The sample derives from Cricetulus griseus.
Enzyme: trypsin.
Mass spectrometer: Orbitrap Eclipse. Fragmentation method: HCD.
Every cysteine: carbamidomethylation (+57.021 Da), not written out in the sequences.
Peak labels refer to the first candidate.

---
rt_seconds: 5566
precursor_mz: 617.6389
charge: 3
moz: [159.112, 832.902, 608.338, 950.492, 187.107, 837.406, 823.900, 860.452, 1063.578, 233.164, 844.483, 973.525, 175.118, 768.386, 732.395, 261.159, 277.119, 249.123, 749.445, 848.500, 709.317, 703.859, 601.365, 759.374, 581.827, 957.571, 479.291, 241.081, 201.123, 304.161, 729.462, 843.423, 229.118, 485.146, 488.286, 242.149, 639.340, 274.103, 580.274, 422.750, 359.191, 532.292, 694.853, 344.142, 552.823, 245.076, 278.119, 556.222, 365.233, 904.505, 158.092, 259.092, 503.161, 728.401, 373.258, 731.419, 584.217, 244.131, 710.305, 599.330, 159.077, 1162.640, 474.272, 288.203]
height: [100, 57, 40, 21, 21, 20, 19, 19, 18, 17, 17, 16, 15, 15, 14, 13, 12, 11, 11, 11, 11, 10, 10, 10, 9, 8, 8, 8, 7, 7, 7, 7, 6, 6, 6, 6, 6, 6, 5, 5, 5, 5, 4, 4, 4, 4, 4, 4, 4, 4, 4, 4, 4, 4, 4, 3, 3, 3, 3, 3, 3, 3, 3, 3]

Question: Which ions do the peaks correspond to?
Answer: 175.118 y1 +R, 304.161 y2 +E, 580.274 y4 +FE, 709.317 y5 +E, 837.406 y6 +K, 950.492 y7 +L, 1063.578 y8 +L, 532.292 y8++, 1162.640 y9 +V, 581.827 y9++, 639.340 y10++ +D, 703.859 y11++ +E, 768.386 y12++ +E, 832.902 y13++ +E, 187.107 b2 +SV, 158.092 y1-NH3, 694.853 y11-H2O++, 759.374 y12-H2O++, 823.900 y13-H2O++, 556.222 b5-H2O, 159.112 a2, 201.123 int(VE-CO), 229.118 int(VE), 241.081 int(EE-H2O), 245.076 int(ED), 249.123 int(EF-CO), 259.092 int(EE), 277.119 int(EF), 344.142 int(EDV), 503.161 int(EEED)

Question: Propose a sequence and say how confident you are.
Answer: SVEEEDVLLKEFEER
Match confidence: 99%

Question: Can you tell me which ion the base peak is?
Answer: Assignment for m/z 159.112: a2, i.e. the first 2 residues (SV), charge 1+, minus CO.